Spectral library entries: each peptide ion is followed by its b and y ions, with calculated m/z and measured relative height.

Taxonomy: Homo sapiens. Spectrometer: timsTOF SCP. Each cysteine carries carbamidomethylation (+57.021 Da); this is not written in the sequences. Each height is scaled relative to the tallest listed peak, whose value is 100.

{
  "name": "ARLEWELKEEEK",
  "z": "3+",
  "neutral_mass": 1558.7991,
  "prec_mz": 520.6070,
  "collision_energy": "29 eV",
  "MZ": [276.155, 328.679, 331.671, 341.230, 388.213, 405.198, 470.272, 534.241, 545.774, 578.311, 642.833, 656.352, 662.336, 666.838, 707.354, 775.420, 785.394, 898.478, 904.462, 1026.573],
  "rel_int": [24, 33, 41, 33, 100, 43, 76, 35, 35, 41, 43, 30, 50, 39, 36, 35, 44, 44, 15, 29],
  "ion": ["y2", "b5^2+", "y5^2+", "b3", "y6^2+", "y3", "b4", "y4", "y8^2+", "b9^2+", "b10^2+", "b5", "y5", "y10^2+", "b11^2+", "y6", "b6", "b7", "y7", "b8"]
}

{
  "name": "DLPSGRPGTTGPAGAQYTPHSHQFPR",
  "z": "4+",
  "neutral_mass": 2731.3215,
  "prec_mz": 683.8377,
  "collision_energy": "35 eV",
  "MZ": [503.254, 547.299, 684.358, 699.339, 763.368, 771.390, 798.887, 908.449, 1005.482, 1005.501, 1157.552],
  "rel_int": [100, 40, 73, 55, 88, 53, 71, 40, 35, 27, 6],
  "ion": ["y8^2+", "y4", "y5", "y11^2+", "y13^2+", "y6", "y14^2+", "y7", "y19^2+", "y8", "b23^2+"]
}

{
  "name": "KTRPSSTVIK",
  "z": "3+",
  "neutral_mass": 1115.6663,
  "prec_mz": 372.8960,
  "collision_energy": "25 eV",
  "MZ": [230.150, 260.197, 359.265, 366.219, 379.711, 386.251, 429.246, 444.269, 460.313, 485.788, 494.793, 547.345, 634.377, 657.368, 731.430, 758.416, 857.484],
  "rel_int": [48, 45, 32, 54, 47, 30, 41, 45, 10, 12, 100, 35, 12, 36, 25, 20, 47],
  "ion": ["b2", "y2", "y3", "y7^2+", "b7^2+", "b3", "b8^2+", "y8^2+", "y4", "b9^2+", "y9^2+", "y5", "y6", "b6", "y7", "b7", "b8"]
}